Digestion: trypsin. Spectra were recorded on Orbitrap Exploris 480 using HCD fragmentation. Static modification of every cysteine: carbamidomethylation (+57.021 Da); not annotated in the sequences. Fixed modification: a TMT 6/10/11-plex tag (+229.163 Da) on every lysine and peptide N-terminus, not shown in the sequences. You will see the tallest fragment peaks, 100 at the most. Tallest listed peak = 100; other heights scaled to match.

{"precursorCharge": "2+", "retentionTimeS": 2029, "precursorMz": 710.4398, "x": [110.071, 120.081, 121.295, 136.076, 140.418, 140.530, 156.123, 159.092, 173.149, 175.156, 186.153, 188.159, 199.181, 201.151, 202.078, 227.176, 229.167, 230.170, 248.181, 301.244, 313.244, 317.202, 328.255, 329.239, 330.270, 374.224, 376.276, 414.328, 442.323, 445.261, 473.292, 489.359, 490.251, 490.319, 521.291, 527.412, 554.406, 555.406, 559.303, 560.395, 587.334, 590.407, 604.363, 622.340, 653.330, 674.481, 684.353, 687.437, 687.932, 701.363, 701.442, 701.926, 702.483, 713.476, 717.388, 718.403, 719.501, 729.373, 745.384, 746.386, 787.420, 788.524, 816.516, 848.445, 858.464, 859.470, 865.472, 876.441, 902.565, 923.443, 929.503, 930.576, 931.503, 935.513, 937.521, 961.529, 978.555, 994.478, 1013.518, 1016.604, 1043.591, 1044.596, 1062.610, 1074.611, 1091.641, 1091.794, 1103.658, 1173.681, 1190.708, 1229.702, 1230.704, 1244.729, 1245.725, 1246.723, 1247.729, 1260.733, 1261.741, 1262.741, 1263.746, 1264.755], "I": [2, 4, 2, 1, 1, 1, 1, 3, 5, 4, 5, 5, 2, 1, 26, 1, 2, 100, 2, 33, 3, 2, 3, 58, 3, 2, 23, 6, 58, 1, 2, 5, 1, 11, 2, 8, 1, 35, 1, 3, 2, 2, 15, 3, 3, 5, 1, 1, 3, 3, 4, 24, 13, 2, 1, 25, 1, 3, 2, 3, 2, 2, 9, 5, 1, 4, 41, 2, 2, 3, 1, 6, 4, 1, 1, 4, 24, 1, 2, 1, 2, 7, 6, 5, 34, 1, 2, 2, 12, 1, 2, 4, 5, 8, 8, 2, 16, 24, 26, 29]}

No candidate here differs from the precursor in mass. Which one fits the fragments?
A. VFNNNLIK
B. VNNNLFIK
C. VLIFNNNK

VLIFNNNK, listed as C. b and y ions with a match: 6 for A, 6 for B and 12 for C.

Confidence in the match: secure
What each peak is: 120.081 immonium F | 199.181 internal LI-CO | 227.176 internal LI | 230.170 whole tag | 301.244 a1+ | 329.239 b1+ | 376.276 y1+ | 414.328 a2+ | 442.323 b2+ | 473.292 y2-NH3+ | 490.319 y2+ | 527.412 a3+ | 555.406 b3+ | 587.334 y3-NH3+ | 604.363 y3+ | 701.926 p-NH3++ | 718.403 y4+ | 788.524 a5+ | 816.516 b5+ | 848.445 y5-NH3+ | 865.472 y5+ | 961.529 y6-NH3+ | 978.555 y6+ | 1016.604 a7+ | 1044.596 b7+ | 1074.611 y7-NH3+ | 1091.641 y7+